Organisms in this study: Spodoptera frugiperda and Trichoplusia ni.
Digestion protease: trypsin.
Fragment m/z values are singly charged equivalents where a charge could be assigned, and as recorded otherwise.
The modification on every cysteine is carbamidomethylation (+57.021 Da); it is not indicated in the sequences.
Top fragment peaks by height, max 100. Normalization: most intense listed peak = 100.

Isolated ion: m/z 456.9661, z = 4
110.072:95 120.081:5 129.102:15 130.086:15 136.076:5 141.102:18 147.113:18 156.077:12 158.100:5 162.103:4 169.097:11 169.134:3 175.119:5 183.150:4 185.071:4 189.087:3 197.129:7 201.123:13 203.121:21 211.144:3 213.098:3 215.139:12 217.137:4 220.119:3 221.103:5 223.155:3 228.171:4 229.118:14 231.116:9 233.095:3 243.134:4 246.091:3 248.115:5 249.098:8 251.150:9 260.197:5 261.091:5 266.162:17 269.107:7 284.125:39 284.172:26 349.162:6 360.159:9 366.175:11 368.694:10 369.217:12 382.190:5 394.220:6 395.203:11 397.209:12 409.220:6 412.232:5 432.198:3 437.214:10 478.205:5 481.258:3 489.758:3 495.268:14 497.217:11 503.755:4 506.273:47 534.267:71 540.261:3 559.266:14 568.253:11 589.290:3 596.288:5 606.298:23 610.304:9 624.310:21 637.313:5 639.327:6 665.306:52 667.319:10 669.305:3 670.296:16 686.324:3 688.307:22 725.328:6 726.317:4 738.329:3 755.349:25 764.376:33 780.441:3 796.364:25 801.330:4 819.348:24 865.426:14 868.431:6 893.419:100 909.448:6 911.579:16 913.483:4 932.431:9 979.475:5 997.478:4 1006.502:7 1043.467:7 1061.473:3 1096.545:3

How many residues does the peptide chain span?
The peptide has 15 residues.

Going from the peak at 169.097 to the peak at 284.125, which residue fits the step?
The peaks are 115.028 apart, matching aspartate (D) with residue mass 115.027.

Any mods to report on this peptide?
Yes, this peptide carries oxidation on M12.

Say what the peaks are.
893.419 b8 | 110.072 imm. H | 534.267 b5 | 665.306 b6 | 506.273 a5 | 284.125 b3 | 764.376 b7 | 284.172 y2 | 755.349 y6-CH4SO | 819.348 y6 | 688.307 y5 | 203.121 int. MV-CO | 624.310 y5-CH4SO | 141.102 a2 | 147.113 y1 | 266.162 y2-H2O | 670.296 y5-H2O | 130.086 y1-NH3 | 129.102 y1-H2O | 495.268 y4-CH4SO | 229.118 int. DL | 865.426 a8 | 559.266 y4 | 201.123 int. DL-CO | 397.209 b4 | 215.139 int. EI-CO | 395.203 y3-NH3 | 169.097 b2 | 366.175 int. DLH | 497.217 int. DLHM | 437.214 int. ADLH | 360.159 int. MVE | 231.116 int. MV | 932.431 y7 | 251.150 int. LH | 1043.467 y8-H2O | 269.107 int. HM | 1006.502 b9 | 394.220 y3-H2O | 868.431 y7-CH4SO | 637.313 a6 | 261.091 int. ME | 412.232 y3 | 382.190 int. LHM | 503.755 b9^2 | 243.134 int. EI | 997.478 y8-CH4SO | 1096.545 y9-CH4SO | 223.155 int. LH-CO | 481.258 int. LHMV | 1061.473 y8 | 233.095 int. ME-CO

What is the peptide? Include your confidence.
PADLHMVEIMEM(+15.99)QHK, 0.99

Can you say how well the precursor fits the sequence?
The error is -0.8 ppm relative to the theoretical m/z of 456.9665.